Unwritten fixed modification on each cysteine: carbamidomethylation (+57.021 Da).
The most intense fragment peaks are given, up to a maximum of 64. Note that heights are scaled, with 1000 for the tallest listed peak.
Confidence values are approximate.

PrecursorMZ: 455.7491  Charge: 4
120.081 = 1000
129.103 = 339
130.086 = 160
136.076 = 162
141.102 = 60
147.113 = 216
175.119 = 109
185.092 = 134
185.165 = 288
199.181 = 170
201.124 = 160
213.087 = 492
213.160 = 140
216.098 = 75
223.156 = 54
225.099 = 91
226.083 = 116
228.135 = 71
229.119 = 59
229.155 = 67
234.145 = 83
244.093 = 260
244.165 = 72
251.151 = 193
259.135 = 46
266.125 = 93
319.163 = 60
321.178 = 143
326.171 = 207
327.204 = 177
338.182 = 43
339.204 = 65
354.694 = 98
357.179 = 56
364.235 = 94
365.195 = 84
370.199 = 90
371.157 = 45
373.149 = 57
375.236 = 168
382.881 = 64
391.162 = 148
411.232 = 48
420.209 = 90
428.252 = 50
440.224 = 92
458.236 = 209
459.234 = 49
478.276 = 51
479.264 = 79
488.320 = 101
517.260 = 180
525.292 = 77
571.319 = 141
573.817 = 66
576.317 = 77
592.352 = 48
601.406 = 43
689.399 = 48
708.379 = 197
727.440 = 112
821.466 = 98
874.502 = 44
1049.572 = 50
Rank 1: VINEFAPDIIHLHSSK (prob. 99%)
Modified residues: none; Elemental formula: C83H130N22O24; Precursor mass error: +2.4 ppm; Explained intensity: 75%; Bond coverage: 11 of 15; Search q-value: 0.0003; Protein match: Glycosyl transferase, group 1 family protein (TDE_1438, Q73MR9); Location: 78-93; Protein's organism: Treponema denticola; Order not shown by the fragments: V1-I2, E4-A6, D8-I9
Peak labels:
120.08,immonium F
129.10,y1-H2O
130.09,y1-NH3
147.11,y1
185.09,int(PD-CO)
185.17,a2
201.12,int(DI-CO)
213.09,int(PD)
213.16,b2
216.10,int(NE-CO)
223.16,int(IH-CO)
225.10,int(HS)
226.08,int(NE-H2O)
228.14,int(IN)
229.12,int(DI)
234.15,y2
244.09,int(NE)
251.15,int(IH)
321.18,y3
326.17,int(PDI)
327.20,b3
338.18,int(LHS)
354.69,y6^2
357.18,int(INE)
364.24,int(IIH)
373.15,int(NEF-H2O)
382.88,y10^3
391.16,int(NEF)
411.23,y7^2
440.22,y4-H2O
458.24,y4
479.26,int(DIIH)
525.29,y9^2
571.32,y5
573.82,y10^2
576.32,int(PDIIH)
689.40,int(PDIIHL)
708.38,y6
821.47,y7
1049.57,y9

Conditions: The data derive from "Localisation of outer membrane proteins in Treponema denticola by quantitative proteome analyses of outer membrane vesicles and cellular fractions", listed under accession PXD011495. Species: Treponema denticola ATCC 35405. The digest was prepared with trypsin. Setup: Q Exactive, HCD.